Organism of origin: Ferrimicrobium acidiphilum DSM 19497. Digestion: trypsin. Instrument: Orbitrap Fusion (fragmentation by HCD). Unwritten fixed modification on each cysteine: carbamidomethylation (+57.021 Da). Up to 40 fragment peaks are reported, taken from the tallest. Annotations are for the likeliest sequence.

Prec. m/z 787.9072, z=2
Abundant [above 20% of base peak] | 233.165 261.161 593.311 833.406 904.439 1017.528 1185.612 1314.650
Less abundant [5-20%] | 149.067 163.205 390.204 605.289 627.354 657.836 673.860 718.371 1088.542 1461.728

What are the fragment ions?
{"y5": 605.289, "y6 +L": 718.371, "y7 +D": 833.406, "y8 +A": 904.439, "y9 +L": 1017.528, "y10 +A": 1088.542, "y11 +P": 1185.612, "y11^2+": 593.311, "y12 +E": 1314.650, "y12^2+": 657.836, "y13 +F": 1461.728, "b2 +IF": 261.161, "b3 +E": 390.204, "a2": 233.165}

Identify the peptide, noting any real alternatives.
{"IFEPALADLSDIDR": "very strong"}

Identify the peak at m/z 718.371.
m/z 718.371 = y6; the last 6 residues (LSDIDR), charge 1+.